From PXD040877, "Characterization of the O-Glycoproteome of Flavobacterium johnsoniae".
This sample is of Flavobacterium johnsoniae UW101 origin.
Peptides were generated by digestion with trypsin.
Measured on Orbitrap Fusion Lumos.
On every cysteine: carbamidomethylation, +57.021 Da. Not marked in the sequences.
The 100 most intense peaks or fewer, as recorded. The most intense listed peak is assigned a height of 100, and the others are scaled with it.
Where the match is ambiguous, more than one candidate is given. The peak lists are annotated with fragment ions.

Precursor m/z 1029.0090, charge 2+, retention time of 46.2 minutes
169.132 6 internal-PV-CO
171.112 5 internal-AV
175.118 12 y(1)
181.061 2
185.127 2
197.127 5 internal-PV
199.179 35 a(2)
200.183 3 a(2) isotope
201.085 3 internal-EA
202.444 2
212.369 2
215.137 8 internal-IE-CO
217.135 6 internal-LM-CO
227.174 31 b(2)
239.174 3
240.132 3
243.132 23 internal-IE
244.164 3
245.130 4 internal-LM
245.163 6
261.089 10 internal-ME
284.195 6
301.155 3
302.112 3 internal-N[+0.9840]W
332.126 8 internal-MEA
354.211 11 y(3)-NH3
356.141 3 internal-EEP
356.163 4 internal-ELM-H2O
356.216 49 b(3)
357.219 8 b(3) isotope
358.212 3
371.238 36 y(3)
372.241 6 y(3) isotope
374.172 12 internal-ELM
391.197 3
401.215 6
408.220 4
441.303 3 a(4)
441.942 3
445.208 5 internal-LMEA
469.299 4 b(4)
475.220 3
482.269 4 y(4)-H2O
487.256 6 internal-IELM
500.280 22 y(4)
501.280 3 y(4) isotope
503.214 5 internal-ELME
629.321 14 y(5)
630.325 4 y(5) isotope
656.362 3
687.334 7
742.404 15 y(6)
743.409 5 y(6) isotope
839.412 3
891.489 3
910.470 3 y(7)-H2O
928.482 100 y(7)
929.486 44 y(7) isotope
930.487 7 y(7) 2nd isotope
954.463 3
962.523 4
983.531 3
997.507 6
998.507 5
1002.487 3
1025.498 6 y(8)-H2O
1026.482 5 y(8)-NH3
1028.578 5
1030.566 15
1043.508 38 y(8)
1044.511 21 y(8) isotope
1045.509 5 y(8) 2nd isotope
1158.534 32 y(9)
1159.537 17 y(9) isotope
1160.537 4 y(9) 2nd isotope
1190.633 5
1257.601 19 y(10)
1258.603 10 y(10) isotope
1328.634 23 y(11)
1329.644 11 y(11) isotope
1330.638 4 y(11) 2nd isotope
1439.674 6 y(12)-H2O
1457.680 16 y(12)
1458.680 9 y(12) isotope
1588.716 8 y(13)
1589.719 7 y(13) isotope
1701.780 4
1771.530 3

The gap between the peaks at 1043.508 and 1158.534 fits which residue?
A residue mass of 115.027, that of aspartate (D), matches the observed gap of 115.026.

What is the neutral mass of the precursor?
A neutral mass of 2056.003 Da follows from (m/z − 1.00728) × 2.

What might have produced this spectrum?
IIELMEAVDN[+0.9840]WIEEPVR
Probability correct: 0.99

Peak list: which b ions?
b2, b3 and b4.

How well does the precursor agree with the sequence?
The calculated m/z equals 1029.0166; accordingly, the error equals -7.4 ppm.